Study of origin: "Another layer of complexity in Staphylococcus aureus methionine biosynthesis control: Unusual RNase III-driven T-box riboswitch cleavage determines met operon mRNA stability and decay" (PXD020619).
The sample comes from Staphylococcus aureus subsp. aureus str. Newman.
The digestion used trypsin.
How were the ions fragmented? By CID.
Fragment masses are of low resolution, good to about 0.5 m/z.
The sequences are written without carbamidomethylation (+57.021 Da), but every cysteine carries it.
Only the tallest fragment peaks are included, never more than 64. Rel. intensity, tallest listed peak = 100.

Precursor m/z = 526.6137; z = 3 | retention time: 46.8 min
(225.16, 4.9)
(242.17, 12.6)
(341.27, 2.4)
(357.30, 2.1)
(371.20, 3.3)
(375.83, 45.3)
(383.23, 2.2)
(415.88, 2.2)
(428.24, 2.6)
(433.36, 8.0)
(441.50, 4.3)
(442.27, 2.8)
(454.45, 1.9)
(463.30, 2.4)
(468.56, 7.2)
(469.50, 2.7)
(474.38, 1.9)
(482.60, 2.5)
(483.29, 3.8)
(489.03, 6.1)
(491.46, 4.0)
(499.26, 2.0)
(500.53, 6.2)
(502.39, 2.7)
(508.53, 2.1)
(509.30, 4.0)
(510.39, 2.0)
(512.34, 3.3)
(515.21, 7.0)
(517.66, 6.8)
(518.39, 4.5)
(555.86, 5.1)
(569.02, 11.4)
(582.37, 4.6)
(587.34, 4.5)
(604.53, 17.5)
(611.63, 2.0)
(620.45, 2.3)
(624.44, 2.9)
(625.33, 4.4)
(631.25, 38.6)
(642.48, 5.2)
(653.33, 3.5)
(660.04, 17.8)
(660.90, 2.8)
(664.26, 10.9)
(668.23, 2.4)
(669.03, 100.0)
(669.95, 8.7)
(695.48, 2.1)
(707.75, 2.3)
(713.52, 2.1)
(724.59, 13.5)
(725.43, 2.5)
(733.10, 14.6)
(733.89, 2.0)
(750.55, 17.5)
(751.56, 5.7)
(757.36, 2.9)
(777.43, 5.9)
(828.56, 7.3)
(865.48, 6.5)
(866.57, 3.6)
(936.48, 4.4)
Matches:
1. IQEASIADPANAHLK (prob. 99%)
Mods: none | Error: -1.0 ppm | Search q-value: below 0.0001 | Species: Staphylococcus aureus
Matched peaks:
m/z 669.03: y13^2+
m/z 375.83: y7^2+
m/z 660.04: b13^2+ or y13-H2O^2+
m/z 750.55: y7
m/z 604.53: y12^2+
m/z 733.10: y14^2+
m/z 242.17: b2
m/z 569.02: y11^2+
m/z 433.36: y8^2+
m/z 828.56: b8
m/z 865.48: y8
m/z 751.56: y7 13C
m/z 642.48: b6
m/z 936.48: y9
m/z 866.57: y8 13C
m/z 371.20: b3
m/z 624.44: b6-H2O
m/z 713.52: b7